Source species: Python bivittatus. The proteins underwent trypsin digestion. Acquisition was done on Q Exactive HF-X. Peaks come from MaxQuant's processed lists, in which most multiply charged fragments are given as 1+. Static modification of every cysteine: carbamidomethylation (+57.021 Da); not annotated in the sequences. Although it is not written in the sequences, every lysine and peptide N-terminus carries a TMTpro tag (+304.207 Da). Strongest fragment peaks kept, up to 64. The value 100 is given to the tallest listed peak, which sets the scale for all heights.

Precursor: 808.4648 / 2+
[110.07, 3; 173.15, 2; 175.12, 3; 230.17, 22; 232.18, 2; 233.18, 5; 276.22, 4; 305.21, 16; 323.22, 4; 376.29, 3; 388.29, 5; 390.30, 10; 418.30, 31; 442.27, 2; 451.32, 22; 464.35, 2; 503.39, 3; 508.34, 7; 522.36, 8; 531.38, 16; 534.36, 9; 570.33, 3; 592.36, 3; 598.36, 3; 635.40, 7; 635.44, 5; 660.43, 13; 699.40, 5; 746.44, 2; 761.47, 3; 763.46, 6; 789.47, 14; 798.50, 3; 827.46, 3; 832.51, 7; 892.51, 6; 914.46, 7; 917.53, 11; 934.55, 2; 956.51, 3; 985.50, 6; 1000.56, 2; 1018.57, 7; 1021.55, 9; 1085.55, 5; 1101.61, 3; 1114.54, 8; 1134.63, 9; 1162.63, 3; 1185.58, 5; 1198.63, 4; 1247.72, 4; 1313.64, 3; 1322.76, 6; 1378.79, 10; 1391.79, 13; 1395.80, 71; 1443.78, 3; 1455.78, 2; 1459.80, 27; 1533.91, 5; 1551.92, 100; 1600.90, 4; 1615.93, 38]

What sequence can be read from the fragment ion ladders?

Precursor m/z = 808.4648, charge = 2+, neutral mass = 1614.915 Da.

Here is the y series, read from the C-terminus and starting from water plus a proton (19.018):
y1 451.32: +432.30 = K(+304.21)
y2 598.36: +147.04 = M(+15.99)
y3 699.40: +101.04 = T
y4 827.46: +128.06 = Q
y5 956.51: +129.05 = E
y6 1085.55: +129.04 = E
y7 1198.63: +113.08 = L/I
Subtract the last y ion from the whole peptide (MH+): 417.29 = L/I with the terminal +304.21

For the b series, read from the N-terminus and start from a proton (1.007):
b1 418.30: +417.29 = L/I with the terminal +304.21
b2 531.38: +113.08 = L/I
b3 660.43: +129.05 = E
b4 789.47: +129.04 = E
b5 917.53: +128.06 = Q
b6 1018.57: +101.04 = T
What is left from the last b ion to MH+ less water: 579.34 = possibly K(+304.21) + M(+15.99)

Assigned peptide LIEEQTM[+15.9949]K, theoretical mass 1614.915 Da. The mass differences alone cannot distinguish L from I.

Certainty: 99%
Peak identities: 1615.93 (precursor), 418.30 (b1), 451.32 (y1), 531.38 (b2), 305.21 (whole tag), 789.47 (b4), 660.43 (b3), 917.53 (b5), 390.30 (a1), 1134.63 (y7-CH4SO), 534.36 (y2-CH4SO), 1021.55 (y6-CH4SO), 1018.57 (b6), 635.40 (y3-CH4SO), 892.51 (y5-CH4SO), 763.46 (y4-CH4SO), 1085.55 (y6), 699.40 (y3), 1198.63 (y7), 761.47 (a4), 598.36 (y2), 1101.61 (b7-CH4SO), 503.39 (a2), 956.51 (y5), 827.46 (y4), 1000.56 (b6-H2O)